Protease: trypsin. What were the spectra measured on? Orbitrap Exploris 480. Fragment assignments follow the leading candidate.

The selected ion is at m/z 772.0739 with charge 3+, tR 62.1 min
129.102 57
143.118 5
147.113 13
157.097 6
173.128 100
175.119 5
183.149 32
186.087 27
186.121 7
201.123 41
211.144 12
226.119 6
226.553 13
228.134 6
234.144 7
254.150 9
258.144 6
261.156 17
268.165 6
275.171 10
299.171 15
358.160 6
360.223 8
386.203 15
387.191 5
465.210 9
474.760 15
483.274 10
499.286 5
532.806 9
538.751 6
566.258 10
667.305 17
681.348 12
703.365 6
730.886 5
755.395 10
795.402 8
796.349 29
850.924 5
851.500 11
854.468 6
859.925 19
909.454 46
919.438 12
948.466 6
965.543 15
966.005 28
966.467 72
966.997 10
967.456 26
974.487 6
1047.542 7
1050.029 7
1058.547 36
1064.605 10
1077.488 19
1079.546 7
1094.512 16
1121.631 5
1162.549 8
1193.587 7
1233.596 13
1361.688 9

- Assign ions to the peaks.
  147.113 is y1 +K, 234.144 is y2 +S, 465.210 is y4 +C(cam)A, 566.258 is y5 +T, 667.305 is y6 +T, 796.349 is y7 +E, 966.467 is y9 +GI, 1094.512 is y10 +Q, 1193.587 is y11 +V, 974.487 is y18^2+, 1079.546 is y20^2+ +PI, 157.097 is b2 +GV, 254.150 is b3 +P, 1121.631 is b11, 1077.488 is y10-NH3, 538.751 is y10-H2O^2+, 129.102 is a2, 268.165 is PIG internal, 299.171 is QGI internal

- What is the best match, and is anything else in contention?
    GVPIGIKDNINVQGIETTC(cam)ASK: very high, 99%

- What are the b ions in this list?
  b2, b3 and b11.

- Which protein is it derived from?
  Glutamyl-tRNA(Gln) amidotransferase subunit A (gatA, H9UEJ7), residues 59 to 80.